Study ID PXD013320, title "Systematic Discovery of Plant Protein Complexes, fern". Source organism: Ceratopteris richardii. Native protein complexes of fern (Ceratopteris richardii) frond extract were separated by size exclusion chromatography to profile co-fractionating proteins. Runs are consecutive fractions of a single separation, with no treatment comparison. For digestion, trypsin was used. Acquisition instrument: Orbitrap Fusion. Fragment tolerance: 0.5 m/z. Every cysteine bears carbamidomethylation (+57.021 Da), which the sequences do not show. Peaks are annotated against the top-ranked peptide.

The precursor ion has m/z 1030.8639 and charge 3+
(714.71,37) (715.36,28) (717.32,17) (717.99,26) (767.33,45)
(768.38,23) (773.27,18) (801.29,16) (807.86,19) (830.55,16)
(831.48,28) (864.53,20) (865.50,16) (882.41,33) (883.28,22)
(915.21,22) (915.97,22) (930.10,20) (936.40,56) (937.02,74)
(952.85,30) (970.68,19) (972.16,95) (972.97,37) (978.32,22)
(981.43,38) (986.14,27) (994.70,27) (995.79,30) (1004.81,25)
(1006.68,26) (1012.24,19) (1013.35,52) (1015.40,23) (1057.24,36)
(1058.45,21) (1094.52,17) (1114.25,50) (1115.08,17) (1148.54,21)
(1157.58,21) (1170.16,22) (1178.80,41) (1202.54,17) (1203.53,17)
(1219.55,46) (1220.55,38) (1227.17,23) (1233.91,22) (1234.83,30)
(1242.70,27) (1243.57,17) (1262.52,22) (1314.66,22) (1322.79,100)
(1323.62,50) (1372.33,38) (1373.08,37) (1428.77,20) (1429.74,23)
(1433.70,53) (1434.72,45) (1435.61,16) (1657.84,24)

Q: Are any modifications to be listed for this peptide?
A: No, there is none to report.

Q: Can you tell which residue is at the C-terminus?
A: Lysine (K).

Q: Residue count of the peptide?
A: 28 residues long.

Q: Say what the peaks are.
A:
717.32 b6-H2O or y13++
767.33 y7
768.38 y7 13C
831.48 y15++
882.41 y8
883.28 y8 13C
915.21 y25+++
936.40 y17++
952.85 y26+++
972.16 y18++
978.32 b8
981.43 y9
1057.24 y20++
1094.52 y10
1114.25 y21++
1148.54 b10
1178.80 y22++
1202.54 b11-NH3
1219.55 b11
1220.55 b11 13C
1242.70 y23++
1322.79 y24++
1372.33 y25++
1428.77 y26++
1429.74 b13
1433.70 y13
1434.72 y13 13C
1657.84 b15

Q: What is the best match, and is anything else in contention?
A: YAIVCQENGLAPIVEPEILVDGPHSIEK (prob. 99%)

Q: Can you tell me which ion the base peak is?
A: The signal at m/z 1322.79 is annotated y24++: the last 24 residues (CQENGLAPIVEPEILVDGPHSIEK), charge 2+.

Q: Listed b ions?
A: b8, b10, b11, b13 and b15.

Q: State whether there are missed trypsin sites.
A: It has none.